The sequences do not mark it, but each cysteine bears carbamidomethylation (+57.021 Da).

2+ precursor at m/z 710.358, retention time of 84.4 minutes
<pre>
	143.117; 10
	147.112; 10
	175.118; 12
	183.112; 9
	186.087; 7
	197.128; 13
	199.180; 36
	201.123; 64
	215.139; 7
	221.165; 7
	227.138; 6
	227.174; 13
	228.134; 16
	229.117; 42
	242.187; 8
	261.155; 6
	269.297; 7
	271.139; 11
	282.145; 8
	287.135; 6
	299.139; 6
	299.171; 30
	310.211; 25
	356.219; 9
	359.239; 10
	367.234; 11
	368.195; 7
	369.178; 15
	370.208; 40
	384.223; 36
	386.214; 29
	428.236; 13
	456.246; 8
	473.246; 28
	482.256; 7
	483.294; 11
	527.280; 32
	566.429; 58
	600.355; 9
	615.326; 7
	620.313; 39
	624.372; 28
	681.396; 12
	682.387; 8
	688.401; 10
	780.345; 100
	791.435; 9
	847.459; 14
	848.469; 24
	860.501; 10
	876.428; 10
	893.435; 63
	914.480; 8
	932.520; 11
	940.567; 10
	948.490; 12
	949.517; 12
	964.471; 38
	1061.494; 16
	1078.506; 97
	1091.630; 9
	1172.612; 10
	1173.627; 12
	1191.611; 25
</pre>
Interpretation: DIINALCFSPNR [near certain]
Chemical formula: C61H98N18O19S; Calculated monoisotopic mass: 1418.6976 Da; Matched intensity: 52%; Cleavages seen: 9 of 11; Organism: Homo sapiens
Explained peaks: 780.345 y6 | 1078.506 y9 | 201.123 a2 | 893.435 y7 | 229.117 b2 | 620.313 y5 | 964.471 y8 | 199.180 internal-II-CO | 527.280 b5 | 299.171 internal-INA | 386.214 y3 | 473.246 y4 | 228.134 internal-IN | 1061.494 y9-NH3 | 227.174 internal-II | 175.118 y1 | 456.246 b4 | 186.087 internal-NA

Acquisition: Organism(s): Homo sapiens. The sample: strain: NB4; material: cells; medium: RPMI-1640; method: label-free nanoLC-MS/MS, Q Exactive, Top10 HCD. Method used for fragmentation: HCD.